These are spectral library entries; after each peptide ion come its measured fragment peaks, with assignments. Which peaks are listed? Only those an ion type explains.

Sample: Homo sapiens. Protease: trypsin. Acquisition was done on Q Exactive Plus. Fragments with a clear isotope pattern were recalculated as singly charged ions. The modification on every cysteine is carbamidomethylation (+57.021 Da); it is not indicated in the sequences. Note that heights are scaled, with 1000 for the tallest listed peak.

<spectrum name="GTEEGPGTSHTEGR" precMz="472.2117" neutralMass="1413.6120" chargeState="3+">
<mass>102.055 110.072 127.087 131.082 141.066 155.082 159.077 175.120 231.098 232.141 256.129 270.109 394.190 422.700 466.209 599.291 686.322 787.372 844.389 923.445 941.451 980.451 998.469 1109.503 1127.515 1238.544 1256.564</mass>
<rel_int>130 75 35 177 160 114 207 18 27 65 58 154 25 129 70 42 111 28 49 214 19 93 1000 396 169 252 155</rel_int>
<assignment>"E immonium" "H immonium" "internal-GP-CO" "a2" "b2-H2O" "internal-GP" "b2" "y1" "internal-TE" "y2" "internal-PGT" "b3-H2O" "y7 2+" "y8 2+" "parent-H2O 3+" "y5" "y6" "y7" "y8" "y9-H2O" "y9" "y10-H2O" "y10" "y11-H2O" "y11" "y12-H2O" "y12"</assignment>
</spectrum>
Conf.: 0.99

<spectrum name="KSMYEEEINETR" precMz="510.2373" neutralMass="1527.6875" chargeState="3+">
<mass>102.055 136.075 158.092 175.119 276.167 347.172 405.208 445.706 519.253 632.336 639.275 744.352 761.374 768.324 890.407 897.359</mass>
<rel_int>273 67 31 511 1000 30 78 156 559 185 32 74 96 65 33 138</rel_int>
<assignment>"E immonium" "Y immonium" "y1-NH3" "y1" "y2" "b3" "y3" "y7 2+" "y4" "y5" "b5" "y6-NH3" "y6" "b6" "y7" "b7"</assignment>
</spectrum>
Conf.: 0.99

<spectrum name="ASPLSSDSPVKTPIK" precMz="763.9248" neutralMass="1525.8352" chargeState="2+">
<mass>129.102 147.113 183.149 211.144 256.129 298.176 357.249 675.888 728.397 754.905 755.420 869.549 1071.592 1158.624 1170.583 1368.769</mass>
<rel_int>52 80 33 21 22 17 70 43 48 17 38 30 75 147 28 1000</rel_int>
<assignment>"y1-H2O" "y1" "internal-PL-CO" "internal-PL" "b3" "internal-SPL" "y3" "y13-H2O 2+" "y14 2+" "parent-H2O 2+" "parent-NH3 2+" "y8" "y10" "y11" "b12" "y13"</assignment>
</spectrum>
Conf.: 0.99

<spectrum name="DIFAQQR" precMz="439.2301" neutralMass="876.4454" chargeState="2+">
<mass>120.081 175.119 191.118 201.123 219.113 229.118 286.151 303.176 325.173 376.188 431.236 485.245 502.273 632.319 649.341</mass>
<rel_int>237 65 52 918 32 150 15 24 81 12 180 13 367 20 1000</rel_int>
<assignment>"F immonium" "y1" "internal-FA-CO" "a2" "internal-FA" "b2" "y2-NH3" "y2" "y5 2+" "b3" "y3" "y4-NH3" "y4" "y5-NH3" "y5"</assignment>
</spectrum>
Conf.: 0.99

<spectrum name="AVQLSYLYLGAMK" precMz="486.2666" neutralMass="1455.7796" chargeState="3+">
<mass>101.071 104.053 129.102 130.086 136.076 143.118 147.113 171.112 173.128 201.122 214.155 228.133 242.149 249.159 277.155 278.153 299.171 334.178 405.215 406.211 412.254 481.277 492.245 519.296 644.338 662.347 682.357 775.433 795.436 958.502 1045.532</mass>
<rel_int>48 39 116 31 1000 279 98 124 136 38 29 19 115 182 45 191 126 33 22 781 52 51 19 607 133 42 713 54 126 21 55</rel_int>
<assignment>"Q immonium" "M immonium" "y1-H2O" "y1-NH3" "Y immonium" "a2" "y1" "b2" "internal-LS-CO" "internal-LS" "internal-QL-CO" "internal-VQ" "internal-QL" "internal-YL-CO" "internal-YL" "y2" "b3" "internal-YLG" "internal-YLGA" "y4" "b4" "b5-H2O" "internal-QLSY" "y5" "b6-H2O" "b6" "y6" "b7" "y7" "y8" "y9"</assignment>
</spectrum>
Conf.: 0.99